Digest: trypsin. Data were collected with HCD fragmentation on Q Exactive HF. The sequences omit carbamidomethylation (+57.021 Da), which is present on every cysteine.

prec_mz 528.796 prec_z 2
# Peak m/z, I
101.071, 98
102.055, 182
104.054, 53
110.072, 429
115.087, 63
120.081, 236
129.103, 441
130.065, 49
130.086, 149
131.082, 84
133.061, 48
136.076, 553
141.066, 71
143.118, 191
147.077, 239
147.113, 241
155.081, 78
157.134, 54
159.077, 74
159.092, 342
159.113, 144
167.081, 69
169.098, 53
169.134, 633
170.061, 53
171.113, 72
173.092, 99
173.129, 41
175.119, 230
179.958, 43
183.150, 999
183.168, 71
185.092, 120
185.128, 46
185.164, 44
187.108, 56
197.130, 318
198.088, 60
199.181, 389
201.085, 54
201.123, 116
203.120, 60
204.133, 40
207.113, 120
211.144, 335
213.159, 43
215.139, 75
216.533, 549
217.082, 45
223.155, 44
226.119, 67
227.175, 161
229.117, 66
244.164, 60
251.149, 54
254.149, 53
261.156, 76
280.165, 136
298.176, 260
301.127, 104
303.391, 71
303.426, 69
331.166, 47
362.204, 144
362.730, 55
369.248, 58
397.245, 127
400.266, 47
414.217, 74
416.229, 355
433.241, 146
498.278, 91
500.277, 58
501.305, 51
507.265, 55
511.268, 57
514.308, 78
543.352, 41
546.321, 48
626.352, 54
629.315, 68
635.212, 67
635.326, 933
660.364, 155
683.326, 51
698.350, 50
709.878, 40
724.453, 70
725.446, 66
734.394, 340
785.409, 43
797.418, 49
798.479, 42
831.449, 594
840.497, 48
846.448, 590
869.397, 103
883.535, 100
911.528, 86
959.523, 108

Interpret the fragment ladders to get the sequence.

For the precursor at m/z 528.796 in charge state 2+, the neutral mass is 1055.577 Da.

y ions: C-terminus first, starting mass water plus a proton (19.018):
y1 147.113: +128.095 = K
y2 261.156: +114.043 = N
y3 362.204: +101.048 = T
y4 433.241: +71.037 = A
y5 546.321: +113.080 = L/I
y6 660.364: +114.043 = N
y7 846.448: +186.084 = W
y8 959.523: +113.075 = L/I
Delta mass, final y ion to intact peptide (MH+): 97.06 = P

b ladder, read from the N-terminal end, beginning with a proton (1.007):
b2 211.144: +210.137 = possibly L/I + P (order not shown)
b4 511.268: +300.124 = possibly H + Y, or N + W (order not shown)

The peptide assignment is PIWNIATNK, for which the calculated mass is 1055.576 Da. The mass differences alone cannot distinguish L from I.

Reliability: firm
Peak identities: {"y1-H2O": 129.10, "y1-NH3": 130.09, "y1": 147.11, "imm(W)": 159.09, "a2": 183.15, "b2": 211.14, "y2": 261.16, "y3": 362.20, "int IWN": 414.22, "y4": 433.24, "b4": 511.27, "y5": 546.32, "y6": 660.36, "y7": 846.45, "y8": 959.52}